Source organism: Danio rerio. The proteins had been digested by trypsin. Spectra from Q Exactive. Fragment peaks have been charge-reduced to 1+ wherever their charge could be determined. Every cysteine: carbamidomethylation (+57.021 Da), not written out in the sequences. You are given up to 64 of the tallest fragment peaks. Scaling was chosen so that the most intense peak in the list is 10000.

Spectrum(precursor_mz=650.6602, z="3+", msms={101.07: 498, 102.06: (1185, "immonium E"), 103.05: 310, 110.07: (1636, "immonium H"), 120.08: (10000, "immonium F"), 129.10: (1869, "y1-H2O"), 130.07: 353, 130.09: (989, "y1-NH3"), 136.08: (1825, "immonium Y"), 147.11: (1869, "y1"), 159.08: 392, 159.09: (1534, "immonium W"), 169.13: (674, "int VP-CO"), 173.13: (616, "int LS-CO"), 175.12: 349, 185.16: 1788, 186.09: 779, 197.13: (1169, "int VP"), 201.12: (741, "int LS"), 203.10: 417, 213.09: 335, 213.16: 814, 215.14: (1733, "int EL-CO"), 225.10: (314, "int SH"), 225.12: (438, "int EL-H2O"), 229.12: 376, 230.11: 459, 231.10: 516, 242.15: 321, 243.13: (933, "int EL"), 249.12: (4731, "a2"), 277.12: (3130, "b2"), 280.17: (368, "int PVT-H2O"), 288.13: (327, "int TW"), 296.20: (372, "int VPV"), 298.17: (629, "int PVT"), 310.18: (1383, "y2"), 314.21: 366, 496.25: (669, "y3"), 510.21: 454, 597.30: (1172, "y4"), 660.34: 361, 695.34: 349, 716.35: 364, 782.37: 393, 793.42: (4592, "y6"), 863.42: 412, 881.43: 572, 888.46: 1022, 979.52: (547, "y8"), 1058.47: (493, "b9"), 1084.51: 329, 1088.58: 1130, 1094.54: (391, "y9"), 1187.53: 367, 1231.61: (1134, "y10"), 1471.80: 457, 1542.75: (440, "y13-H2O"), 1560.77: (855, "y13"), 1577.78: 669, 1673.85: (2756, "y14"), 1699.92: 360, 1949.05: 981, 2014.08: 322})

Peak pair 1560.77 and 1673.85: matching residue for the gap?
Spacing 113.08 -> leucine or isoleucine (L/I), residue mass 113.08.

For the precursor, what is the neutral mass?
1948.959 Da, i.e. (m/z − 1.00728) × 3.

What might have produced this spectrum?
{"FELELSHDSVPVTWYK": "confident, 99%"}

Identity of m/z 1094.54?
m/z 1094.54, ion y9, the last 9 residues (DSVPVTWYK), charge 1+.

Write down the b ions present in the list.
b2 and b9.

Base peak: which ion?
The peak at m/z 120.08 comes from immonium F, that is, the immonium ion of phenylalanine.